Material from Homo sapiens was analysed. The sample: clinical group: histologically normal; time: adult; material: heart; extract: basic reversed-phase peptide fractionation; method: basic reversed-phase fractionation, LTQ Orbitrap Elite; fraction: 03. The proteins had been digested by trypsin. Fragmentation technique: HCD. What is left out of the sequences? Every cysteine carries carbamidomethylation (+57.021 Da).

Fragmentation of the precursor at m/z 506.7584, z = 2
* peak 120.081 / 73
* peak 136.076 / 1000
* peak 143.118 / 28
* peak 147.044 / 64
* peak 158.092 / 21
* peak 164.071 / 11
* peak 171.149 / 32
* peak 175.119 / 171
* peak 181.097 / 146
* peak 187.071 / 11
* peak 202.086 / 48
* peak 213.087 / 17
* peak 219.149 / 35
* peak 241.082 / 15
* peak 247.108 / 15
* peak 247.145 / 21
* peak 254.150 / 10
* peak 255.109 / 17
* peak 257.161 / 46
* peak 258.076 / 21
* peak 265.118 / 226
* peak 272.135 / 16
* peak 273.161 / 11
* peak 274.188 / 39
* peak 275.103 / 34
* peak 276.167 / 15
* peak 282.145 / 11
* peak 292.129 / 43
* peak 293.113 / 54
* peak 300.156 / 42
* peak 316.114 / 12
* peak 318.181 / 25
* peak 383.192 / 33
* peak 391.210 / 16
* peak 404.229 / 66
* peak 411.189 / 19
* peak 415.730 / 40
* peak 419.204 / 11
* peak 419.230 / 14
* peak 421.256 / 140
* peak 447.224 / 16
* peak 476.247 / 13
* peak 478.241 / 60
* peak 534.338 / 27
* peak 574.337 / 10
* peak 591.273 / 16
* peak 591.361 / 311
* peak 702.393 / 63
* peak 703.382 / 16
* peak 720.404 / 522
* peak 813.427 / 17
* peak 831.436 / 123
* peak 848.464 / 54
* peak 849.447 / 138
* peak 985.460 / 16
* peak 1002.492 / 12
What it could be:
- YQ[+0.9840]EGIFVR | 0.95
- YQEGIFVR as its M+1 isotope | 0.05
Modified residues: deamidation on Q2
Elemental formula: C47H69N11O14
Calculated mass: 1011.5025 Da
Matched intensity: 80%
Bond coverage: 7 of 7
Protein: Titin (TTN, Q8WZ42)
Residues: 31069-31076
Protein's organism: Homo sapiens
Precursor neutral mass: 1011.502 Da
Fragment ions (best match):
imm F 120.08
imm Y 136.08
y1-NH3 158.09
y1 175.12
internal EG 187.07
internal FV-CO 219.15
internal FV 247.15
y2-NH3 257.16
a2 265.12
y2 274.19
b2-H2O 275.10
internal EGI-H2O 282.15
b2 293.11
internal EGI 300.16
internal Q[+0.9840]EG 316.11
internal GIF 318.18
y3-NH3 404.23
y3 421.26
internal EGIF 447.22
y4 534.34
y5-NH3 574.34
y5 591.36
y6-H2O 702.39
y6-NH3 703.38
y6 720.40
y7-H2O 831.44
y7 849.45